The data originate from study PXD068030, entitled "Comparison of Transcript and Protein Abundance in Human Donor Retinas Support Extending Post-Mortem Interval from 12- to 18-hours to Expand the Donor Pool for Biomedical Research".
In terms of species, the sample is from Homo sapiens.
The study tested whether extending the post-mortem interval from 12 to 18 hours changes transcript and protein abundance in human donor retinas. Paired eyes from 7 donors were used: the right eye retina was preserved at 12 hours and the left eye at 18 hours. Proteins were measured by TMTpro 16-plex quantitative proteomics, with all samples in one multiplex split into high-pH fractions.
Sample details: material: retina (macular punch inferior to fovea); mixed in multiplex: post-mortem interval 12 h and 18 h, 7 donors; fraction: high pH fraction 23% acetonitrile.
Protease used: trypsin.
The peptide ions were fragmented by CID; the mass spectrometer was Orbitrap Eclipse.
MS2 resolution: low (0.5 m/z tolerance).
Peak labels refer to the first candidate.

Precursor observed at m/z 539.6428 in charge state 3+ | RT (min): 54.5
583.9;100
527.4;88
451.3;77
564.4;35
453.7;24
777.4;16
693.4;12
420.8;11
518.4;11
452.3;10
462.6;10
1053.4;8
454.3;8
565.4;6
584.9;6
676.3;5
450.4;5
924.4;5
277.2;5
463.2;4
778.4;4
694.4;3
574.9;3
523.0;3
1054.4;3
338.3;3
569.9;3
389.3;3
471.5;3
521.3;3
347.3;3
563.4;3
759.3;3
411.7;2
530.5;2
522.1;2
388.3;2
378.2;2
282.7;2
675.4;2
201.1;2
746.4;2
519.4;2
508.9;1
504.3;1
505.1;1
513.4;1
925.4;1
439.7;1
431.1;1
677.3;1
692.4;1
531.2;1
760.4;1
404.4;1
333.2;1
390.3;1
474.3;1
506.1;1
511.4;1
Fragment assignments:
282.7	y2++
347.3	y3++
389.3	b4-H2O++
411.7	y4++
451.3	y1
462.6	y5++ or b5++
518.4	b6-H2O++ or y6-NH3++
564.4	y2
565.4	b2
675.4	y3-H2O
693.4	y3
777.4	b4-H2O
778.4	b4-H2O 13C
924.4	b5
925.4	b5 13C
1053.4	b6
1054.4	b6 13C
Peptide matches: {"(+304.21)-M(+15.99)IETEELK(+304.21)": 0.99}
Modified residues: a TMTpro tag on the N-terminus, oxidation on M1 and a TMTpro tag on K8
Formula: C58[13C]14H123N11[15N]4O23S
Share of listed intensity explained: 38%
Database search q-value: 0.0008
Source protein: Centriolin (CNTRL, Q7Z7A1)
Position in protein: 283-290